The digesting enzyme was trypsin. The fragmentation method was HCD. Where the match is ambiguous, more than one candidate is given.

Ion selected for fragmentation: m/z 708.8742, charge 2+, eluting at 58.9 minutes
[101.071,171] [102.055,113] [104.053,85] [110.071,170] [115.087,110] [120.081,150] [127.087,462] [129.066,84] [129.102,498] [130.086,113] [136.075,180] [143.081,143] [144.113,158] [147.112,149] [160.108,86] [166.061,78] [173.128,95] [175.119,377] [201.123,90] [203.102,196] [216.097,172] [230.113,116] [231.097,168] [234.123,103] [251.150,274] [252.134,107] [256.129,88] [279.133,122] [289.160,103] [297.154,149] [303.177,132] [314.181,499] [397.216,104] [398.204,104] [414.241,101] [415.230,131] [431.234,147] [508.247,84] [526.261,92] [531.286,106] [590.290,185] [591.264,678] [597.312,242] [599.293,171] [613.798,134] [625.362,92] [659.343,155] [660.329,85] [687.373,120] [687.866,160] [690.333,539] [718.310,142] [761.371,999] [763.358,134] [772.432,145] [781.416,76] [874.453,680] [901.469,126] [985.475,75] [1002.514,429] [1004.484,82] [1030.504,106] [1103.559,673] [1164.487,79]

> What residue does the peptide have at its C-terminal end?
Arginine, written R.

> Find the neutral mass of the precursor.
The value is 1415.734 Da, the product of (m/z − 1.00728) and 2.

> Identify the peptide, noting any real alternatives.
{"(carb)-AAKTQLAVC(cam)QQR": "high"}

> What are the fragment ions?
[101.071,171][imm Q] [102.055,113][?] [104.053,85][?] [110.071,170][?] [115.087,110][?] [120.081,150][?] [127.087,462][?] [129.066,84][?] [129.102,498][?] [130.086,113][?] [136.075,180][?] [143.081,143][?] [144.113,158][?] [147.112,149][?] [160.108,86][?] [166.061,78][?] [173.128,95][?] [175.119,377][y(1)] [201.123,90][?] [203.102,196][?] [216.097,172][?] [230.113,116][int TQ] [231.097,168][?] [234.123,103][?] [251.150,274][?] [252.134,107][?] [256.129,88][?] [279.133,122][?] [289.160,103][?] [297.154,149][b(3)-NH3] [303.177,132][y(2)] [314.181,499][b(3)] [397.216,104][b(4)-H2O] [398.204,104][b(4)-NH3] [414.241,101][?] [415.230,131][b(4)] [431.234,147][y(3)] [508.247,84][?] [526.261,92][b(5)-NH3] [531.286,106][?] [590.290,185][?] [591.264,678][y(4)] [597.312,242][?] [599.293,171][?] [613.798,134][?] [625.362,92][?] [659.343,155][?] [660.329,85][?] [687.373,120][?] [687.866,160][?] [690.333,539][y(5)] [718.310,142][?] [761.371,999][y(6)] [763.358,134][?] [772.432,145][?] [781.416,76][?] [874.453,680][y(7)] [901.469,126][?] [985.475,75][?] [1002.514,429][y(8)] [1004.484,82][?] [1030.504,106][?] [1103.559,673][y(9)] [1164.487,79][?]

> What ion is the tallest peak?
That's y(6) at m/z 761.371, in other words the last 6 residues (AVCQQR), charge 1+.